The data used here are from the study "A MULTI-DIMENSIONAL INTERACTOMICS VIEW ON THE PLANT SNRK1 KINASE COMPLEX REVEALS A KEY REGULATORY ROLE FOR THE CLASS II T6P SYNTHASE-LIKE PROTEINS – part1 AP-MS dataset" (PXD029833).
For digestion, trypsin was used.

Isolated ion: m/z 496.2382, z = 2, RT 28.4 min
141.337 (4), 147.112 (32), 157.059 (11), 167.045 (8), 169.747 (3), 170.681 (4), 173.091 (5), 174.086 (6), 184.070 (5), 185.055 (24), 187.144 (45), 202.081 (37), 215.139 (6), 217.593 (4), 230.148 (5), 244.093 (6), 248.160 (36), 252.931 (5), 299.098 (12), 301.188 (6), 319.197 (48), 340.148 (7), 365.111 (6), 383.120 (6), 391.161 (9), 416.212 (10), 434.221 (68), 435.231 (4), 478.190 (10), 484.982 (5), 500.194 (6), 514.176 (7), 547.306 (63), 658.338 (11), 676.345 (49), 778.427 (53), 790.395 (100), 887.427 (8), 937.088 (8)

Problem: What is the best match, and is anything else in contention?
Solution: SNNELDATK
P(correct): 99%

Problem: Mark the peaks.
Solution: [(147.112, "y1"), (173.091, "AT internal"), (174.086, "a2"), (184.070, "b2-H2O"), (185.055, "b2-NH3"), (202.081, "b2"), (230.148, "y2-H2O"), (244.093, "NE internal"), (248.160, "y2"), (299.098, "b3-NH3"), (301.188, "y3-H2O"), (319.197, "y3"), (416.212, "y4-H2O"), (434.221, "y4"), (547.306, "y5"), (658.338, "y6-H2O"), (676.345, "y6"), (790.395, "y7")]

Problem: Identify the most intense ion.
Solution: The peak at m/z 790.395 is y7: the last 7 residues (NELDATK), charge 1+.

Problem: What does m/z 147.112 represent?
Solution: That's y1 at m/z 147.112, in other words the last residue (K), charge 1+.

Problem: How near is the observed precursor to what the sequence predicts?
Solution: The calculated m/z is 496.2382, so the error is 0.0 ppm.